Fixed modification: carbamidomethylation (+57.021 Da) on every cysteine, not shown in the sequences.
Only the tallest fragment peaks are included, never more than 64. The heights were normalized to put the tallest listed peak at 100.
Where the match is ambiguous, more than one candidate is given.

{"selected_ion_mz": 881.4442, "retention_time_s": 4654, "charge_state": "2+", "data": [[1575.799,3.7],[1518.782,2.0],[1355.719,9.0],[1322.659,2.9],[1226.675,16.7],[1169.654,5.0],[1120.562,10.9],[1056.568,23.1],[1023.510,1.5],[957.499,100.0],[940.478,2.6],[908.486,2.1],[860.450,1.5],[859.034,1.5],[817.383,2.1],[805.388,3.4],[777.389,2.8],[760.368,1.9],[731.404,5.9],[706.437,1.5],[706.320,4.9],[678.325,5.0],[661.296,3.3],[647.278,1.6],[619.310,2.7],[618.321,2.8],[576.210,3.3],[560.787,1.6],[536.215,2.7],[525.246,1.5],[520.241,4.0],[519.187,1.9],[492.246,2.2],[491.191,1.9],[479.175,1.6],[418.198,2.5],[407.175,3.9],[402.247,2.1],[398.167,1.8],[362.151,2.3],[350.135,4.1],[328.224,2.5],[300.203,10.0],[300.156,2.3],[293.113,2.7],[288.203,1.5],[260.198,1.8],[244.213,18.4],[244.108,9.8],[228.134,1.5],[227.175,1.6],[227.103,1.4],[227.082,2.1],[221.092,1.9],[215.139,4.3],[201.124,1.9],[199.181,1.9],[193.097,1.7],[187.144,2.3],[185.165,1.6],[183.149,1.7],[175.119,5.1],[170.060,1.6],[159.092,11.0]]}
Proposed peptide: WGYEGLVPELSEVQR (near certain)
Modified residues: none; Monoisotopic mass: 1760.8733 Da; Mass error: +0.3 ppm; Matched intensity: 69%; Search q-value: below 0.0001; Protein match: ATP-dependent 6-phosphofructokinase (PPi-PFK, Q27651); Taxon: Entamoeba histolytica; Observed mass: 1760.874 Da
Fragment assignments: 159.092 (imm W), 175.119 (y1+), 193.097 (internal-GY-CO), 201.124 (internal-LS), 221.092 (internal-GY), 227.103 (internal-PE), 228.134 (internal-VQ), 244.108 (b2+), 293.113 (internal-YE), 300.156 (internal-EGL), 350.135 (internal-GYE), 402.247 (y3+), 407.175 (b3+), 536.215 (b4+), 618.321 (y5+), 678.325 (a6+), 706.320 (b6+), 731.404 (y6+), 777.389 (a7+), 805.388 (b7+), 860.450 (y7+), 940.478 (y8-NH3+), 957.499 (y8+), 1056.568 (y9+), 1169.654 (y10+), 1226.675 (y11+), 1355.719 (y12+), 1518.782 (y13+), 1575.799 (y14+)

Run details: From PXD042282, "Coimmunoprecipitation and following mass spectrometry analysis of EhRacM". Organism(s): Entamoeba histolytica HM-1:IMSS. Recorded for this sample: strain: HM-1:IMSS; material: trophozoites; genotype: empty vector (pEhEx-HA mock); treatment: DSP crosslinking; medium: BIS medium; extract: anti-HA co-immunoprecipitation eluate. Protease for the digest: trypsin. Spectra were acquired on Orbitrap Fusion Lumos.